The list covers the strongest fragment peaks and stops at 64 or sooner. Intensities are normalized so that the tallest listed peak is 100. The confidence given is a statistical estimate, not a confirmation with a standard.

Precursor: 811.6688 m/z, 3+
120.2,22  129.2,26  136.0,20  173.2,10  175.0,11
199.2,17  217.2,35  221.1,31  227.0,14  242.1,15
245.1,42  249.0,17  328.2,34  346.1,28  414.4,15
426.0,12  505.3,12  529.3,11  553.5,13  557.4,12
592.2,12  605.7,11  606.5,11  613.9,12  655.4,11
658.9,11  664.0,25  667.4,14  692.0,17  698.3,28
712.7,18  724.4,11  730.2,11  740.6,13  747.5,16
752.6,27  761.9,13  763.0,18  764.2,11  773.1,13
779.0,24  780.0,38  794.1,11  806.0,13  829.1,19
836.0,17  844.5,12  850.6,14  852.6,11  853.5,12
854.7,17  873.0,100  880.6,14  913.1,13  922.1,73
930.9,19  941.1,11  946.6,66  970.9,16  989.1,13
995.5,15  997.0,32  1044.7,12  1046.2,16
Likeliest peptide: DETFGEYS[Phospho]DSDEKPLKGS[Phospho]LR (85%); else DETFGEYSDS[Phospho]DEKPLKGS[Phospho]LR (5%)
PTMs: phosphorylation on S8 and phosphorylation on S18 | Bond coverage: 5 of 19 | Protein: Neural cell adhesion molecule L1-like protein (CHL1, O00533) | Residues: 1130-1149 | Precursor neutral mass: 2431.985 Da | Stretches of unproven order: D1-E2, G5-K13, P14-L19
Ions assigned (top candidate):
120.2 imm F
136.0 imm Y
175.0 y1
217.2 a2
227.0 b2-H2O
245.1 b2
328.2 b3-H2O or y6-H3PO4++
346.1 b3
414.4 y4-H3PO4
505.3 y9-H3PO4++ or b8++
557.4 b10-H3PO4++
655.4 y11++ or y6-H3PO4
664.0 b11++ or y12-H3PO4++
747.5 y13-H3PO4++
752.6 y7-H3PO4
806.0 precursor-H2O+++
829.1 y14-H3PO4++
850.6 y7
880.6 y8-H3PO4
922.1 y16-H3PO4++
941.1 b17-H3PO4++
970.9 y16++
995.5 y17-H3PO4++
1044.7 y17++
1046.2 y18-H3PO4++

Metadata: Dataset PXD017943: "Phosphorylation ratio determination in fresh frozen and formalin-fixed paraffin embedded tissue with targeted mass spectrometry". Species sampled: Homo sapiens. Sample details: material: formalin-fixed paraffin-embedded brain tissue; clinical group: glioblastoma multiforme. Acquisition instrument: Orbitrap Fusion Lumos. Low-resolution MS/MS; allow 0.5 m/z on fragment masses.